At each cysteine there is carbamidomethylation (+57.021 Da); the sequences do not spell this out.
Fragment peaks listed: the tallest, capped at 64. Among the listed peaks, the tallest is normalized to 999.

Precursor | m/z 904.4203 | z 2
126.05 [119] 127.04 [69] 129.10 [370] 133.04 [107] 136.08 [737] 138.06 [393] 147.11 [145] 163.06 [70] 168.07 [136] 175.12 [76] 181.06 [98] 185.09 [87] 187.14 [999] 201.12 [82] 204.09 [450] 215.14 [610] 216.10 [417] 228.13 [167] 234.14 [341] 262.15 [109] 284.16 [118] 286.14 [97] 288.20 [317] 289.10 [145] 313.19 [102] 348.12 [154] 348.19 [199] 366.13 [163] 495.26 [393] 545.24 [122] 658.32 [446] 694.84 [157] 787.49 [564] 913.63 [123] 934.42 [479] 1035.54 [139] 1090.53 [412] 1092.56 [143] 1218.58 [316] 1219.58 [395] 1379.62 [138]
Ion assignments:
ion	m/z
a2	187.14
imm Y	136.08
b2	215.14
y7	934.42
y5	658.32
int. SQ	216.10
y9	1090.53
y11+i	1219.58
y4	495.26
y1-H2O	129.10
y2	234.14
y11	1218.58
y3	348.19
int. AGV	228.13
int. QC	289.10
y1	147.11
b3-H2O	284.16
imm C(cam)	133.04
int. LS	201.12
Candidate: TLSQCGAGVFEYFNSK (prob. 99%)
Monoisotopic mass: 1806.8247 Da | Precursor error: +0.8 ppm | Backbone bonds with an ion: 9 of 15 | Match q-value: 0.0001 | Protein match: Protein mono-ADP-ribosyltransferase PARP4 (Parp4, E9PYK3) | Location: 1008-1023 | Species: Mus musculus

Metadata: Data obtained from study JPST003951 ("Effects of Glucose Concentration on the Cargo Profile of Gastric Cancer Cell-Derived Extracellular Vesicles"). The sample comes from Mus musculus. Sample details: strain: GAN-KP gastric cancer cells; material: extracellular vesicles from conditioned medium. The digesting enzyme was trypsin. Source instrument: Q Exactive.